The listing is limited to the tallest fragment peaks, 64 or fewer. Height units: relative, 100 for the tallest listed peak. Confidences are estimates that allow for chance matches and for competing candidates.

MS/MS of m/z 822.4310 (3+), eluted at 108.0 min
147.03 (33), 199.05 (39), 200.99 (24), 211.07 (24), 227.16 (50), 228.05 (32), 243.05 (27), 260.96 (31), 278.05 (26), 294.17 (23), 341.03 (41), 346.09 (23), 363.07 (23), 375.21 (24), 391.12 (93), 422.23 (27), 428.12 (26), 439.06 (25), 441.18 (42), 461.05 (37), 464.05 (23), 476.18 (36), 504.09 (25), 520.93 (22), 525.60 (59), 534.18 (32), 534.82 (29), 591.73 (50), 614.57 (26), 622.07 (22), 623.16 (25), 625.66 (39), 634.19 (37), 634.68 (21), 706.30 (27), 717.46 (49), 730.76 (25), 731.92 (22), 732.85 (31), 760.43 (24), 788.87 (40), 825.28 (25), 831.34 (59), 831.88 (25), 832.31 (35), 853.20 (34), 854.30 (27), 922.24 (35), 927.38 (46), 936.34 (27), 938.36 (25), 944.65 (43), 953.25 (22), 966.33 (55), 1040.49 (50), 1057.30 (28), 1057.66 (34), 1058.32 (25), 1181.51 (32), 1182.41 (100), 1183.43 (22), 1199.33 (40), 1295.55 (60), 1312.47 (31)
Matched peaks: no assignments
Likeliest peptide: not identified

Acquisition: Digested with trypsin. MS/MS fragmentation: HCD. Expect fragment mass errors of up to 0.5 m/z.